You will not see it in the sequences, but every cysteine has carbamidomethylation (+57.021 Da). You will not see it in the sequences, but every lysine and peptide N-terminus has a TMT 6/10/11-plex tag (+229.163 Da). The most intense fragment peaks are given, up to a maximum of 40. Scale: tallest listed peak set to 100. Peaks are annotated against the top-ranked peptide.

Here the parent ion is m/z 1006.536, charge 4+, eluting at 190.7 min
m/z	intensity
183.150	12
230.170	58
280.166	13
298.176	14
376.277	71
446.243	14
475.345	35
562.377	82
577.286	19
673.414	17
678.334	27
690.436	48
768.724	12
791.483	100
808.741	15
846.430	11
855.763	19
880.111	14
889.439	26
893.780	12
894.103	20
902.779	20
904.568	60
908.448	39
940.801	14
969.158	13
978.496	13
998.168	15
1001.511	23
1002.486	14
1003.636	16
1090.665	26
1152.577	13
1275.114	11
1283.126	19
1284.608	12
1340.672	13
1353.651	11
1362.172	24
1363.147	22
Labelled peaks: 376.277 -> y1 +K, 475.345 -> y2 +V, 562.377 -> y3 +S, 690.436 -> y4 +Q, 791.483 -> y5 +T, 904.568 -> y6 +L, 1003.636 -> y7 +V, 1090.665 -> y8 +S, 446.243 -> b2 +SE, 577.286 -> b3 +M, 678.334 -> b4 +T, 1152.577 -> b15 2+, 768.724 -> b15 3+, 1283.126 -> b17 2+ +FN, 855.763 -> b17 3+, 889.439 -> b18 3+ +T, 1362.172 -> b19 2+ +G, 908.448 -> b19 3+, 940.801 -> b20 3+ +P, 978.496 -> b21 3+ +L, 673.414 -> y4-NH3, 1353.651 -> b19-NH3 2+, 280.166 -> PLS-H2O internal, 298.176 -> PLS internal, 230.170 -> whole tag
Assignment: SEMTPEELQKREEEEFNTGPLSVLTQSVK
Assignment confidence: secure, 99%
Competing matches: none
Mods: only the fixed ones
Intensity explained: 78%
Backbone bonds with an ion: 16 of 28
Protein match: Small nuclear ribonucleoprotein Sm D2 (Snrpd2, P62317)
Position in protein: 9-37
Taxon: Mus musculus

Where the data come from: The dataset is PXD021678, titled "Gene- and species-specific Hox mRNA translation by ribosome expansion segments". Taxonomy: Mus musculus. The sample: strain: C3H/10T1/2; material: cell lysate; extract: 4xS1m aptamer RNA pulldown, RNase A eluate. Digestion of the proteins employed trypsin. Fragmentation by HCD; spectra measured on LTQ Orbitrap Elite.